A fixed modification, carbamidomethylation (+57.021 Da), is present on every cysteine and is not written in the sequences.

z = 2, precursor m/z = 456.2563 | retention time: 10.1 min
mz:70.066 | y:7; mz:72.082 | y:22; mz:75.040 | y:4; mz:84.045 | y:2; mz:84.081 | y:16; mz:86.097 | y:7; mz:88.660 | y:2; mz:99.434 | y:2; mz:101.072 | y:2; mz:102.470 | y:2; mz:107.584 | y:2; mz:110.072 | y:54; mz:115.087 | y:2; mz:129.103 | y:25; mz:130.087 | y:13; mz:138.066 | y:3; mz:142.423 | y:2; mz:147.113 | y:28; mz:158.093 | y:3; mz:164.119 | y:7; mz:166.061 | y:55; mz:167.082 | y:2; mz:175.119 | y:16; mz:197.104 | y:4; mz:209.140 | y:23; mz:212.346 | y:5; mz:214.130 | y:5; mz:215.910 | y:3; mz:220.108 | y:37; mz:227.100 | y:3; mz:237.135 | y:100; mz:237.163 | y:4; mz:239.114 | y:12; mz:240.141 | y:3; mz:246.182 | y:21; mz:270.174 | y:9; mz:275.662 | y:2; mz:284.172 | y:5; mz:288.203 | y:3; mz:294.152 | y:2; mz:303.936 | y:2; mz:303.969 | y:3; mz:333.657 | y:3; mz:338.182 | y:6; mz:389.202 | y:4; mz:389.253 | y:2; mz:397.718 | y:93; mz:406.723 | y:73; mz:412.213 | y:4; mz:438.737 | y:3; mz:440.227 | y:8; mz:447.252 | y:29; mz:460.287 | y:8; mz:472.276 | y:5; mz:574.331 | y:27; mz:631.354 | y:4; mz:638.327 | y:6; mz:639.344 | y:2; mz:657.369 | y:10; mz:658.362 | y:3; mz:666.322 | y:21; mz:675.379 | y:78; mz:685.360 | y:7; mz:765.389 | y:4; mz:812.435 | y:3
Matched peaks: 175.119 y1, 288.203 y2, 389.253 y3, 460.287 y4, 574.331 y5, 675.379 y6, 812.435 y7, 406.723 y7^2+, 237.135 b2, 338.182 b3, 158.093 y1-NH3, 657.369 y6-H2O, 397.718 y7-H2O^2+, 209.140 a2, 447.252 parent-H2O^2+, 239.114 int(HT), 72.082 imm(V), 86.097 imm(L/I), 110.072 imm(H)
Call: VHTNATIR
Confidence in the match: secure
PTMs: none
Elemental formula: C38H66N14O12
Calculated mass: 910.4985 Da
Intensity explained: 61%
Measured neutral mass: 910.498 Da

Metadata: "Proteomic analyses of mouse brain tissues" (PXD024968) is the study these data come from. The biological source of the sample is Mus musculus. The protease here was trypsin. Instrument = Q Exactive HF; fragmentation = HCD.